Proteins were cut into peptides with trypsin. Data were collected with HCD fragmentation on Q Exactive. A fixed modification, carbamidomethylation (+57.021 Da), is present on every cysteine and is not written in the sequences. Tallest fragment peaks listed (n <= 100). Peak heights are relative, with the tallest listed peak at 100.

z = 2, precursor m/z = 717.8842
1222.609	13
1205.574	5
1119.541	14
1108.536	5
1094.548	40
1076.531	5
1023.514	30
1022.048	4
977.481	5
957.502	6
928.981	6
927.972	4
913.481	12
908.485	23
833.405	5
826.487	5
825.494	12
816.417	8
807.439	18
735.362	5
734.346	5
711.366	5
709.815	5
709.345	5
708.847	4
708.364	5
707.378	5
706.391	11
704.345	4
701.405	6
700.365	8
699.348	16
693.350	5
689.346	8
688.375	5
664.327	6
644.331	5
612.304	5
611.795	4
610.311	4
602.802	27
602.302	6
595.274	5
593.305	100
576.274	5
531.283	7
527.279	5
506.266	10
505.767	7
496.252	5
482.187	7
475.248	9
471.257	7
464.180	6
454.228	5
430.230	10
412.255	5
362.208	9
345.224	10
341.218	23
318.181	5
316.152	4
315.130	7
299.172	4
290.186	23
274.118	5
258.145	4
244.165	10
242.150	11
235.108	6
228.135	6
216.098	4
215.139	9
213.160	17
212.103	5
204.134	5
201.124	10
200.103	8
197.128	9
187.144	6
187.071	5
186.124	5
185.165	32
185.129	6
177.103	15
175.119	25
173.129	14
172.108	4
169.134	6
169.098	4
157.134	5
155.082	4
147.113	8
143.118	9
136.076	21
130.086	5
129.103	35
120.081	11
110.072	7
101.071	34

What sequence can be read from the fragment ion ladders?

Precursor neutral mass is 1433.754 Da (m/z 717.8842, charge state 2+).

y ions: C-terminus first, starting mass water plus a proton (19.018):
y1 175.119: +156.101 = R
y(n) 496.252: +321.133 = a gap, left open
y(n) 593.305: +97.053 = P
y(n) 706.391: +113.086 = L/I
y(n) 807.439: +101.048 = T
y(n) 908.485: +101.046 = T
y(n) 1023.514: +115.029 = D
y(n) 1094.548: +71.034 = A
y(n) 1222.609: +128.061 = Q
The gap from the last y ion to the whole peptide (MH+) is 212.15, which corresponds to a gap, perhaps L/I + V

Reading from the N-terminal end, the b series starts at a proton (1.007):
b2 213.160: +212.153 = a gap, perhaps L/I + V
b3 341.218: +128.058 = Q
b4 412.255: +71.037 = A
b5 527.279: +115.024 = D

So far the sequence reads [gap 212.153]QADTTLP[gap 321.133]R, with masses in place of the unread parts. Any L could be I.

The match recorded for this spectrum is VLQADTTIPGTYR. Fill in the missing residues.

212.153 = VL (calculated 212.152)
321.133 = GTY (calculated 321.132)
Calculated mass 1433.751 Da; observed 1433.754 Da.

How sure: 0.99
Peak assignments: 101.071 imm. Q, 136.076 imm. Y, 155.082 int. PG, 172.108 int. QA-CO, 175.119 y1, 185.165 a2, 187.071 int. AD, 187.144 int. TI-CO, 197.128 int. TI-H2O, 200.103 int. QA, 213.160 b2, 215.139 int. TI, 242.150 int. LQ, 315.130 int. QAD, 341.218 b3, 412.255 b4, 496.252 y4, 527.279 b5, 576.274 y5-NH3, 593.305 y5, 602.802 y11-H2O(2+), 688.375 y6-H2O, 706.391 y6, 711.366 b7-H2O, 807.439 y7, 908.485 y8, 1023.514 y9, 1076.531 y10-H2O, 1094.548 y10, 1205.574 y11-NH3, 1222.609 y11